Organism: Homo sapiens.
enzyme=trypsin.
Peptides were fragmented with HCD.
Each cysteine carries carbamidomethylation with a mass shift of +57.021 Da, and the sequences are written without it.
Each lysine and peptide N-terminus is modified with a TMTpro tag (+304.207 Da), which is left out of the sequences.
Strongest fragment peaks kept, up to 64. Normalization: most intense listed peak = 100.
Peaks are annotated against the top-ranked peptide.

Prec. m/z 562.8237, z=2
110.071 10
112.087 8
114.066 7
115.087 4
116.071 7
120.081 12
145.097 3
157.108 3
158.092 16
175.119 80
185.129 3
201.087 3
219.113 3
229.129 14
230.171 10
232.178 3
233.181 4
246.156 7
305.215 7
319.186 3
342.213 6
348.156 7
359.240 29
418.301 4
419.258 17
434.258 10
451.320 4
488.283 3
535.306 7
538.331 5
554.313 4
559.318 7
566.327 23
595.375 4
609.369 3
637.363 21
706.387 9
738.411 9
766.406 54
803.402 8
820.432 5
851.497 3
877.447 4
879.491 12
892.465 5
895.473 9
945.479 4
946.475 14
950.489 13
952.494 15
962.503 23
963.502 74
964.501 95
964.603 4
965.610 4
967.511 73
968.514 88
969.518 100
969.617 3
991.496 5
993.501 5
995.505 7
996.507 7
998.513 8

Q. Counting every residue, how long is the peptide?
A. A total of 7 residues.

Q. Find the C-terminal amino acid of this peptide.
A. Arginine (R)

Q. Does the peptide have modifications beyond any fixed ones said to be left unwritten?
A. No modification to report.

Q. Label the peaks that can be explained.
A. immonium R-NH3 = 112.087; immonium F = 120.081; y1-H2O = 157.108; y1-NH3 = 158.092; y1 = 175.119; y2-NH3 = 229.129; y2 = 246.156; whole tag = 305.215; y3-NH3 = 342.213; internal FAE = 348.156; y3 = 359.240; b1 = 419.258; y4 = 488.283; a2 = 538.331; p-NH3++ = 554.313; y5 = 559.318; b2 = 566.327; a3 = 609.369; b3 = 637.363; y6 = 706.387; a4 = 738.411; b4 = 766.406; a5 = 851.497; b5 = 879.491

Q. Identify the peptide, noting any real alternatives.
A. NFAELAR (firm)